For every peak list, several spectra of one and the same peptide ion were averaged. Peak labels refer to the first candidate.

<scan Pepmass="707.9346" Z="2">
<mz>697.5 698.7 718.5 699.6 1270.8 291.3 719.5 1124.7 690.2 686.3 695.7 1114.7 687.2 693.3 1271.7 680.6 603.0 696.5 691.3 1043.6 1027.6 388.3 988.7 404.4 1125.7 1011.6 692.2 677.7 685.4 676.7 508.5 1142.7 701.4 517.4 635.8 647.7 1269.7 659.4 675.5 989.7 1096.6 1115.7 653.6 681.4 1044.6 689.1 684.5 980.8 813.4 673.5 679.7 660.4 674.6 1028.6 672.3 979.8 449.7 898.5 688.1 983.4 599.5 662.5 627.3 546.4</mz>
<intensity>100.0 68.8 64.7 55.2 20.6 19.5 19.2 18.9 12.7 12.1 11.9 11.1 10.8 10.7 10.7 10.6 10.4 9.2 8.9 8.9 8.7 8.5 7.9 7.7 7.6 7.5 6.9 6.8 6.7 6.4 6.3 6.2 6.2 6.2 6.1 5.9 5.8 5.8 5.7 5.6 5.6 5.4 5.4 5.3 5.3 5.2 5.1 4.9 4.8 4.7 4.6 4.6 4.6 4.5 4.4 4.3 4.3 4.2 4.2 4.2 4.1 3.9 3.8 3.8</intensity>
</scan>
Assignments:
291.3,y1
404.4,y2
517.4,y3
718.5,y5
1043.6,y8
1114.7,y9
697.5,b5
898.5,b7
1011.6,b8
1124.7,b9
701.4,y5-NH3
719.5,y5 iso1
1044.6,y8 iso1
1115.7,y9 iso1
1125.7,b9 iso1
Potential peptides: {"[iTRAQ4plex]-RAPIDSNLLK[iTRAQ4plex]": "99%"}
PTMs: an iTRAQ 4-plex tag on the N-terminus and an iTRAQ 4-plex tag on K10
Molecular formula: C57[13C]6H111N17[15N]2O17
Theoretical neutral mass: 1413.8547 Da
Share of listed intensity explained: 39%
Organism: Arabidopsis thaliana
Order not shown by the fragments: P3-D5, S6-N7

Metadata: This sample is of Arabidopsis thaliana origin. Precursors were fragmented using CID. Low-resolution MS/MS; allow 0.5 m/z on fragment masses.